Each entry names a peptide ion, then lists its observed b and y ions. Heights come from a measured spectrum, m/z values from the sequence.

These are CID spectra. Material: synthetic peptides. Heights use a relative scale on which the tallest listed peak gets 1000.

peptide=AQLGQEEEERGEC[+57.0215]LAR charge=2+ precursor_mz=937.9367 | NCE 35
313.187|52 b3
359.240|97 y3
370.208|86 b4
495.743|245 y8^2
498.267|72 b5
519.271|734 y4
560.264|206 y9^2
614.284|41 b11^2
624.786|324 y10^2
627.310|74 b6
648.313|167 y5
689.307|157 y11^2
705.335|1000 y6
753.336|125 y12^2
756.352|128 b7
758.820|62 b13^2
781.847|362 y13^2
815.362|67 b14^2
838.389|507 y14^2
861.436|470 y7
885.395|208 b8
902.418|176 y15^2
990.479|532 y8
1014.437|142 b9
1119.521|251 y9
1170.539|411 b10
1227.560|111 b11
1248.564|111 y10
1356.603|852 b12
1377.606|8 y11
1516.633|61 b13
1562.686|34 y13
1629.717|68 b14
1675.770|4 y14
1700.754|507 b15

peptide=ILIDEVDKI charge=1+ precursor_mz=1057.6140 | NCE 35
340.259|33 b3
375.224|86 y3
455.286|246 b4
474.292|128 y4
584.329|329 b5
603.335|461 y5
683.397|504 b6
718.362|393 y6
798.424|1000 b7
831.446|240 y7
926.519|680 b8
944.530|441 y8

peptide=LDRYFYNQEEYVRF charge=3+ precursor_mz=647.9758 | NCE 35
193.113|22 b3^2
229.118|11 b2
322.187|349 y2
348.179|13 b5^2
357.184|11 y5^2
385.219|42 b3
421.256|384 y3
429.711|46 b6^2
485.735|102 y7^2
486.732|193 b7^2
542.757|505 y8^2
548.283|106 b4
550.762|363 b8^2
584.319|745 y4
615.283|887 b9^2
624.288|339 y9^2
679.804|405 b10^2
695.351|249 b5
713.362|1000 y5
761.336|250 b11^2
779.354|49 y11^2
810.870|252 b12^2
842.404|714 y6
857.405|53 y12^2
858.414|319 b6
888.921|737 b13^2
914.918|22 y13^2
970.463|114 y7
972.457|204 b7
1084.506|53 y8
1100.516|52 b8
1229.559|26 b9
1247.569|8 y9
1358.601|7 b10

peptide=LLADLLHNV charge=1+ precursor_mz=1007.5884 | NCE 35
298.213|2 b3
369.188|371 y3
413.239|50 b4
482.272|114 y4
526.324|120 b5
595.356|124 y5
639.408|127 b6
710.383|99 y6
776.466|1000 b7
781.420|151 y7
890.509|917 b8
894.504|15 y8

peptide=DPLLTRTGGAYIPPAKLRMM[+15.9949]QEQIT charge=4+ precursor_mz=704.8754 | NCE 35
213.087|7 b2
233.150|19 y2
326.171|96 b3
348.706|11 b6^2
361.208|6 y3
399.229|11 b7^2
427.740|8 b8^2
439.255|95 b4
455.572|12 y11^3
456.251|21 b9^2
487.923|6 y12^3
490.251|7 y4
491.769|80 b10^2
520.274|90 y13^3
526.747|6 y8^2
540.303|22 b5
551.310|8 b16^3
573.301|286 b11^2
583.289|13 y9^2
612.323|28 y15^3
618.309|31 y5
629.843|426 b12^2
636.002|36 y16^3
647.336|335 y10^2
655.010|20 y17^3
678.370|74 b13^2
682.855|55 y11^2
684.719|75 b19^3
696.404|69 b6
731.381|26 y12^2
733.731|16 b20^3
759.733|102 y20^3
762.414|26 b15^2
765.345|14 y6
776.417|33 b21^3
779.908|1000 y13^2
797.452|24 b7
819.431|87 b22^3
836.450|184 y14^2
854.473|15 b8
862.117|35 b23^3
883.004|13 b17^2
896.385|30 y7
911.495|22 b9
917.981|155 y15^2
953.500|25 y16^2
961.055|8 b18^2
982.011|18 y17^2
982.532|96 b10
1010.521|20 y18^2
1052.486|8 y8
1061.045|31 y19^2
1145.595|105 b11
1164.122|1 b21^2
1165.570|9 y9
1189.620|3 y21^2
1258.679|112 b12
1292.672|1 b23^2
1293.665|2 y10
1302.704|1 y23^2
1349.214|1 b24^2
1355.732|2 b13
1461.755|1 y12
1523.822|1 b15
1558.808|1 y13

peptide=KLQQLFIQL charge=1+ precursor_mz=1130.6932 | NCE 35
370.245|50 b3
373.245|5 y3
498.303|33 b4
520.313|3 y4
611.388|152 b5
633.397|6 y5
758.456|345 b6
761.456|19 y6
871.540|1000 b7
889.514|22 y7
999.599|692 b8
1002.598|13 y8